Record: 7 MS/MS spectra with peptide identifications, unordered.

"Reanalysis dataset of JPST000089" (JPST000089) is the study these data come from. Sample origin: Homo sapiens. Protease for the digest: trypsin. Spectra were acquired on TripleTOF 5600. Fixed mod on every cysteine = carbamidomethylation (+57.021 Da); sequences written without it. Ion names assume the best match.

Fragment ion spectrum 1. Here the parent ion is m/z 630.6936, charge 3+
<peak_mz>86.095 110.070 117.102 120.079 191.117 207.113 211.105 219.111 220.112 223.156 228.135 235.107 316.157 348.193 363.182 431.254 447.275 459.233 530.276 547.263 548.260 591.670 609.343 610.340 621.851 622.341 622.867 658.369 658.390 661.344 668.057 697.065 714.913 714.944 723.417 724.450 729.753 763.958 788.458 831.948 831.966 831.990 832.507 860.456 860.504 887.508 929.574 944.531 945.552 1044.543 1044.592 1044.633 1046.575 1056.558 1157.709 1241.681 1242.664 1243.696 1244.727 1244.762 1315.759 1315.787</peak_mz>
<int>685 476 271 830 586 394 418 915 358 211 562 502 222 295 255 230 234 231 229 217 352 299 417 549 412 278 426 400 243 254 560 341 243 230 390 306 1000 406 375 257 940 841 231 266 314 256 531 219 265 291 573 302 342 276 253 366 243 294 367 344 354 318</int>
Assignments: 929.574: y8, 1044.592: y9 +D, 1244.727: y11 +SL, 622.867: y11^2, 1315.759: y12 +A, 658.369: y12^2, 714.913: y13^2 +L, 788.458: y14^2 +F, 831.966: y15^2 +S, 228.135: b2 +VQ, 211.105: b2-17, 348.193: internal SFL, 86.095: Imm-L/I, 120.079: Imm-F
Rank 1: VQSFLASLDGEKLELLK
Confidence in the match: high, 90%

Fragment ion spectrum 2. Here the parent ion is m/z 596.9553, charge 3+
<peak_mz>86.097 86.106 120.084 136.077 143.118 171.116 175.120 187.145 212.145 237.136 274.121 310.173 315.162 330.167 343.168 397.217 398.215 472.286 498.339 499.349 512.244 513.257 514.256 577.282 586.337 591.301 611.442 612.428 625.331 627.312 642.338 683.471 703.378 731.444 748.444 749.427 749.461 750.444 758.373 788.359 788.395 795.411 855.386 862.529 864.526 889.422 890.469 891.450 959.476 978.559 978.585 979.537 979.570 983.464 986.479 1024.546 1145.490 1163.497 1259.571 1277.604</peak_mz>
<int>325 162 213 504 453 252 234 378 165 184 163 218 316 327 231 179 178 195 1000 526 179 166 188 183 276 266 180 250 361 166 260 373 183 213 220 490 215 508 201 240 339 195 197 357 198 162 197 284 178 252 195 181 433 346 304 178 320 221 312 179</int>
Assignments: 310.173: y2 +YK, 397.217: y3 +S, 512.244: y4 +D, 625.331: y5 +I, 788.395: y6 +Y, 889.422: y7 +T, 1163.497: y9 +CN, 171.116: b2 +AV, 343.168: b4 +GD, 513.257: b6 +GI, 1277.604: b12, 1145.490: y9-18, 1259.571: y10-17, 983.464: b10-18, 143.118: a2, 86.097: Imm-L/I, 136.077: Imm-Y
Rank 1: AVGDGILCNTYIDSYK
Confidence in the match: very high, 99%

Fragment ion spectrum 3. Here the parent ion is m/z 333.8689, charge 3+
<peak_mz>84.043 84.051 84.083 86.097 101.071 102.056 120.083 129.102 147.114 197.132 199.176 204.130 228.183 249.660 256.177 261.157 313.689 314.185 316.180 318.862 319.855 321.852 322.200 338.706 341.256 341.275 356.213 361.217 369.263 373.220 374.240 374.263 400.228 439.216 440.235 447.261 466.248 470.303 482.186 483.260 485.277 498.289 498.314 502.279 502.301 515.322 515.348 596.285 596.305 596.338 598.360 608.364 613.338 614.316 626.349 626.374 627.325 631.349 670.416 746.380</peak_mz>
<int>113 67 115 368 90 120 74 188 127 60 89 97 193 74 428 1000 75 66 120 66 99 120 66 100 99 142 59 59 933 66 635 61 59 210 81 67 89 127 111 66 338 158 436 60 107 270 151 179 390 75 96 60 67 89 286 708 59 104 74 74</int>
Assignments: 147.114: y1 +K, 204.130: y2 +G, 261.157: y3 +G, 374.240: y4 +L, 502.301: y5 +Q, 631.349: y6 +E, 316.180: y6^2, 256.177: b2 +RV, 369.263: b3 +I, 498.314: b4 +E, 249.660: b4^2, 626.374: b5 +Q, 313.689: b5^2, 129.102: y1-18, 485.277: y5-17, 613.338: y6-18, 614.316: y6-17, 608.364: b5-18, 361.217: b6-18^2, 228.183: a2, 341.275: a3, 84.043: Imm-E-18, 86.097: Imm-L/I, 101.071: Imm-Q, 102.056: Imm-E
Rank 1: RVIEQLGGK
Confidence in the match: very high, 99%

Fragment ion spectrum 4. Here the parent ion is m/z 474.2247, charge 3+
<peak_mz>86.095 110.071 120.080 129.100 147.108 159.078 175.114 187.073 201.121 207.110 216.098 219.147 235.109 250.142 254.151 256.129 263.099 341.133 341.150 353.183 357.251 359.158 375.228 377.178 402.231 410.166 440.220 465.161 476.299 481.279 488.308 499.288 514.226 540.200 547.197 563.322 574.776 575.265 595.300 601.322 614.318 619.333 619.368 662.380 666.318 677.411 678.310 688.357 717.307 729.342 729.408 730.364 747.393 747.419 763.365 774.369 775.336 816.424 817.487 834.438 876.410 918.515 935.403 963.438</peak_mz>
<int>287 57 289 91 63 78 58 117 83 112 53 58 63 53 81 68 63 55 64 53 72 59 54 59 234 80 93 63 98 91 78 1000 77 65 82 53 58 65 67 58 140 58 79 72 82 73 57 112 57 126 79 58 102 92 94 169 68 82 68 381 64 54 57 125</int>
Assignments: 402.231: y4, 499.288: y5 +P, 250.142: y5^2, 614.318: y6 +D, 729.342: y7 +D, 876.410: y8 +F, 963.438: y9 +S, 187.073: b2 +GE, 359.158: b4 +AT, 201.121: y2-17, 481.279: y5-18, 341.150: b4-18, 440.220: b5-18, 159.078: a2, 256.129: internal PSA, 353.183: internal PPSA, 465.161: internal SFDD, 120.080: Imm-F
Rank 1: GEATVSFDDPPSAK
Confidence in the match: very high, 99%

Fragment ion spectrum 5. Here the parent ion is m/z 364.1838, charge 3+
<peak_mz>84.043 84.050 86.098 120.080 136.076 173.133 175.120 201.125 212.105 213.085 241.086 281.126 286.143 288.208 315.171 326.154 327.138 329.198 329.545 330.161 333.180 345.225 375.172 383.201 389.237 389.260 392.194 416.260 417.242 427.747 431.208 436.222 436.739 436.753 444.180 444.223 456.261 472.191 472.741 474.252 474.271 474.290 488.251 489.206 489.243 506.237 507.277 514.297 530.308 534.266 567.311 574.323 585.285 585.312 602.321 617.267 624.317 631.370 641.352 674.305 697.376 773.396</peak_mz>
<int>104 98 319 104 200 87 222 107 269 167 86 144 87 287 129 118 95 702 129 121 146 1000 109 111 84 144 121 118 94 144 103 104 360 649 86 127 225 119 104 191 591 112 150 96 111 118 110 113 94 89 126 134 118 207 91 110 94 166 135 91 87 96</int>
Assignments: 175.120: y1 +R, 288.208: y2 +L, 345.225: y3 +G, 474.271: y4 +E, 602.321: y5 +Q, 383.201: y6^2 +Y, 212.105: b3 +GGP, 326.154: b4 +N, 489.206: b5 +Y, 617.267: b6 +Q, 456.261: y4-18, 585.312: y5-17, 431.208: y7-18^2, 472.191: b5-17, 86.098: Imm-L/I, 136.076: Imm-Y
Rank 1: GGPNYQEGLR
Confidence in the match: high, 90%

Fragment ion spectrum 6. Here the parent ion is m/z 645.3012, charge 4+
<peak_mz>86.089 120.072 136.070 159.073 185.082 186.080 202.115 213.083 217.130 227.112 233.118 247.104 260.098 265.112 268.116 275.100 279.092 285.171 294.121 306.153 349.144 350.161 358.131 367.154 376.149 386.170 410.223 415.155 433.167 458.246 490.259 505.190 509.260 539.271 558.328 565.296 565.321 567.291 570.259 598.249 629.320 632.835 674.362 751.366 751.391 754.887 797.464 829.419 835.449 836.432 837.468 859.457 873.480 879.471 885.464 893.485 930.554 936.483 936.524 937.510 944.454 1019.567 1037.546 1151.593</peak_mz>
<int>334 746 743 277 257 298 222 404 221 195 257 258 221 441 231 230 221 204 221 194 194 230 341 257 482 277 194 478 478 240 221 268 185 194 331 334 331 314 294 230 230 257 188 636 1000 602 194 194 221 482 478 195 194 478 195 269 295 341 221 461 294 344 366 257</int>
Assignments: 751.366: y7, 879.471: y8 +K, 936.483: y9 +G, 1037.546: y10 +T, 1151.593: y11 +N, 632.835: y12^2 +L, 598.249: b5, 567.291: y11-18^2, 275.100: b2-18, 376.149: b3-18, 433.167: b4-18, 570.259: a5
Rank 1: EYTGFPDPYDELNTGKGEGVAYR
Confidence in the match: high, 90%

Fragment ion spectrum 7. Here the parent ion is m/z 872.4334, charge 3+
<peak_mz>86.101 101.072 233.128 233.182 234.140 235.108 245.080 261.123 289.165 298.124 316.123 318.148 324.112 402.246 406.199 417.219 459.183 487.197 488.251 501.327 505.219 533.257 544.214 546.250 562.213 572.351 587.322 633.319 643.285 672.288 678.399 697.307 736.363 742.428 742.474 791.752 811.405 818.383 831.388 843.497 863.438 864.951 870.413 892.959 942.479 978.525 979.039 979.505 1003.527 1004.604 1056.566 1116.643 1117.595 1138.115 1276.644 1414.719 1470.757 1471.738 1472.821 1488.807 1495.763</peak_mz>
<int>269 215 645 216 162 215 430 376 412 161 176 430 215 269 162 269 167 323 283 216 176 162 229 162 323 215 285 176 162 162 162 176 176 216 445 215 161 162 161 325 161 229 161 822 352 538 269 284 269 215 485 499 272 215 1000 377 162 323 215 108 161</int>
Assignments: 289.165: y3 +GGR, 402.246: y4 +I, 572.351: y6 +AV, 843.497: y9 +TGL, 1003.527: y10 +C, 1276.644: y12 +CL, 1470.757: y14 +GH, 892.959: y18^2, 942.479: y19^2 +V, 245.080: b2 +ED, 562.213: b5 +PYG, 831.388: b8 +VAV, 544.214: b5-18, 643.285: b6-18, 870.413: b9-18, 488.251: internal PYGVA, 587.322: internal PYGVAV
Rank 1: EDPYGVAVGGTVGHCLCTGLAVIGGR
Confidence in the match: high, 90%